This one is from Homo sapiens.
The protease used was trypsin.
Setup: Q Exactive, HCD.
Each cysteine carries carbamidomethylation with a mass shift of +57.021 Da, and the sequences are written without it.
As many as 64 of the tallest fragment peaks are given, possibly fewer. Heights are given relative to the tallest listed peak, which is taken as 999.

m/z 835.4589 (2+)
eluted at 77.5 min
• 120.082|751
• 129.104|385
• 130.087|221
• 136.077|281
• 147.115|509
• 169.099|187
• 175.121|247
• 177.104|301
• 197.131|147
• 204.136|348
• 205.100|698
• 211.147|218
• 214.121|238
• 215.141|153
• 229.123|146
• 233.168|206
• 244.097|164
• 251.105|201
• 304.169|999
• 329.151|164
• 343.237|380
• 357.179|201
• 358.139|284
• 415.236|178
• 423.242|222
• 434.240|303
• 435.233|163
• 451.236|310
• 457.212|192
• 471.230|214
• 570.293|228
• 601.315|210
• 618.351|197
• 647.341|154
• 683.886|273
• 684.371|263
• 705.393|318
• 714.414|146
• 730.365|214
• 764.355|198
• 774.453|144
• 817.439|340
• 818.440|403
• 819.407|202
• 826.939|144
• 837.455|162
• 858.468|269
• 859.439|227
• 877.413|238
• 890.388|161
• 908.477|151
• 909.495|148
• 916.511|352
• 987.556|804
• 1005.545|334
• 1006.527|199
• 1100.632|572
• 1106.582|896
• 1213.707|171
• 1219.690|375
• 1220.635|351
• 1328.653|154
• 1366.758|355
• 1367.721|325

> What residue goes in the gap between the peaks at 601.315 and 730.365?
A difference of 129.050 is observed; it matches glutamate (E), residue mass 129.043.

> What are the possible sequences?
GFVFITFKEEEPVK (confidence 99%)

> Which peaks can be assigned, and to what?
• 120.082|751 [immonium F]
• 129.104|385 [y1-H2O]
• 130.087|221 [y1-NH3]
• 136.077|281 [none]
• 147.115|509 [y1]
• 169.099|187 [none]
• 175.121|247 [none]
• 177.104|301 [a2]
• 197.131|147 [none]
• 204.136|348 [none]
• 205.100|698 [b2]
• 211.147|218 [none]
• 214.121|238 [none]
• 215.141|153 [none]
• 229.123|146 [none]
• 233.168|206 [none]
• 244.097|164 [none]
• 251.105|201 [none]
• 304.169|999 [b3]
• 329.151|164 [none]
• 343.237|380 [y3]
• 357.179|201 [none]
• 358.139|284 [none]
• 415.236|178 [none]
• 423.242|222 [a4]
• 434.240|303 [none]
• 435.233|163 [none]
• 451.236|310 [b4]
• 457.212|192 [none]
• 471.230|214 [none]
• 570.293|228 [none]
• 601.315|210 [y5]
• 618.351|197 [none]
• 647.341|154 [none]
• 683.886|273 [y11^2]
• 684.371|263 [none]
• 705.393|318 [none]
• 714.414|146 [none]
• 730.365|214 [y6]
• 764.355|198 [none]
• 774.453|144 [none]
• 817.439|340 [none]
• 818.440|403 [none]
• 819.407|202 [none]
• 826.939|144 [parent-NH3^2]
• 837.455|162 [none]
• 858.468|269 [y7]
• 859.439|227 [none]
• 877.413|238 [none]
• 890.388|161 [none]
• 908.477|151 [none]
• 909.495|148 [none]
• 916.511|352 [none]
• 987.556|804 [none]
• 1005.545|334 [y8]
• 1006.527|199 [none]
• 1100.632|572 [none]
• 1106.582|896 [y9]
• 1213.707|171 [none]
• 1219.690|375 [y10]
• 1220.635|351 [none]
• 1328.653|154 [none]
• 1366.758|355 [y11]
• 1367.721|325 [none]

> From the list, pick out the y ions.
y1, y3, y5, y6, y7, y8, y9, y10 and y11.

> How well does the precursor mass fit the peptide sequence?
The mass error is +16.1 ppm, as the calculated m/z is 835.4454.

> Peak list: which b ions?
b2, b3 and b4.

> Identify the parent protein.
Heterogeneous nuclear ribonucleoprotein A/B (HNRNPAB, Q99729), residues 196 to 209.